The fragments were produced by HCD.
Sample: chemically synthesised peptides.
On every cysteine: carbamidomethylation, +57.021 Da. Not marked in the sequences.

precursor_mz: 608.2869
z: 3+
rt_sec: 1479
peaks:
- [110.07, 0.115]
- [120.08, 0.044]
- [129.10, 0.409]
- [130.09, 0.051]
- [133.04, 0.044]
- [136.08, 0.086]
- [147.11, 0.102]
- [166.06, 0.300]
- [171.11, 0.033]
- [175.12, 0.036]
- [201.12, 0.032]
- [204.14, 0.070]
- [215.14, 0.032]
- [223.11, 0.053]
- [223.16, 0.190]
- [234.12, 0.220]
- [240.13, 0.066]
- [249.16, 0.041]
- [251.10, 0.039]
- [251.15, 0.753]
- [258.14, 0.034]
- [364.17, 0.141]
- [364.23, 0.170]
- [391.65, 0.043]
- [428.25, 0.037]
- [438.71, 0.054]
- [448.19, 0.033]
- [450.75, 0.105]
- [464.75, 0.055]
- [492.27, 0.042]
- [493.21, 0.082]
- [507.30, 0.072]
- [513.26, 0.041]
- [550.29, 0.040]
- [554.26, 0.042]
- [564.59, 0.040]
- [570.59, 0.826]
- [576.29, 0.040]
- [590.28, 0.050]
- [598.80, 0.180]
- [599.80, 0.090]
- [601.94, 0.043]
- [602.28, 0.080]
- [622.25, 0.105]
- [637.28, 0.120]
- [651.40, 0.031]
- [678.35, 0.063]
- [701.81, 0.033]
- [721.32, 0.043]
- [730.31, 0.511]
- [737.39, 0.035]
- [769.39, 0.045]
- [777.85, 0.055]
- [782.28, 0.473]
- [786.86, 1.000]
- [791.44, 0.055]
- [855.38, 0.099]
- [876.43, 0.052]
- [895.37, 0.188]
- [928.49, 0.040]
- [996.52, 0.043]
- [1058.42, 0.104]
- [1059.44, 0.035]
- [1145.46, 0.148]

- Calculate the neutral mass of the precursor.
  M = (m/z − 1.00728) × 3 = 1821.839 Da.

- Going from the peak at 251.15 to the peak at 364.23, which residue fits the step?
  The two peaks differ by 113.08; this matches leucine or isoleucine (L/I), residue mass 113.08.

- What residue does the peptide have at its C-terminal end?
  The residue is lysine (K).

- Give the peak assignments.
  y1 147.11
y2 204.14
y3 364.17
y4 493.21
y5 622.25
y6 782.28
y6++ 391.65
y7 895.37
y7++ 448.19
y9 1145.46
y10++ 637.28
y11++ 701.81
y12++ 730.31
y13++ 786.86
y14++ 855.38
y14+++ 570.59
b2 251.15
b3 364.23
b5 550.29
b8 928.49
b8++ 464.75
y1-H2O 129.10
y1-NH3 130.09
y13-H2O++ 777.85
a2 223.16
precursor-H2O+++ 602.28
internal IG 171.11
internal SY-CO 223.11
internal EK-H2O 240.13
internal SY 251.10
internal EK 258.14
internal IGEK 428.25
H immonium 110.07
C(cam) immonium 133.04
Y immonium 136.08

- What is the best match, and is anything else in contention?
  1. IHIGEKSYICEECGK: very strong